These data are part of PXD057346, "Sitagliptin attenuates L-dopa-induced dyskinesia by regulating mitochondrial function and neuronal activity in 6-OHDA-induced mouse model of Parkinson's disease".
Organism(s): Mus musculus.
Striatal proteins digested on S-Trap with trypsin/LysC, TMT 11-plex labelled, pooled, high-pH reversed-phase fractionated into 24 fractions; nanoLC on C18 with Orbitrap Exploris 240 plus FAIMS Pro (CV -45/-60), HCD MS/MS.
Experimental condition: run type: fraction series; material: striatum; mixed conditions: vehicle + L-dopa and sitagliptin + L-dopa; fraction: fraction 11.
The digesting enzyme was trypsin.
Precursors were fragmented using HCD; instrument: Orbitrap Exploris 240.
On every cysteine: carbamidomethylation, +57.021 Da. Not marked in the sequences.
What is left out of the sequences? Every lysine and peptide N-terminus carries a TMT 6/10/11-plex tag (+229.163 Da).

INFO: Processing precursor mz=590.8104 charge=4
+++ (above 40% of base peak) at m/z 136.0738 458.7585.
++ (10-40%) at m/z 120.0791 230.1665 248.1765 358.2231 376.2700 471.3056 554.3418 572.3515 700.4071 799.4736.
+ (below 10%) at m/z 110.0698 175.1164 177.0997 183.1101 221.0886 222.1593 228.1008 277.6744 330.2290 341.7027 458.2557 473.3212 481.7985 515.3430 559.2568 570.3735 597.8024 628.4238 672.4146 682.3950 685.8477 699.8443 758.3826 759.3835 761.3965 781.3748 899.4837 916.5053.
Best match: QITQVYGFYDE[-18.0106]CLRK (confidence 85%)
Modified residues: dehydration on E11 | Elemental formula: C102[13C]8H168N24[15N]2O29S | Precursor error: -11.7 ppm | Matched intensity: 81% | Bonds covered: 9 of 14 | Neutral mass: 2359.212 Da | Residues the ladder does not order: G7-F8, Y9-D10, E11-R14
Fragment matches:
m/z 376.27: y1
m/z 916.51: y5
m/z 458.76: y5++
m/z 597.80: y7++
m/z 699.84: y9++
m/z 781.37: y10++
m/z 358.22: b1
m/z 471.31: b2
m/z 572.35: b3
m/z 700.41: b4
m/z 799.47: b5
m/z 515.34: y2-NH3
m/z 628.42: y3-NH3
m/z 899.48: y5-NH3
m/z 554.34: b3-H2O
m/z 682.40: b4-H2O
m/z 330.23: a1
m/z 672.41: a4
m/z 221.09: int. YG
m/z 120.08: immonium F
m/z 136.07: immonium Y
m/z 230.17: whole tag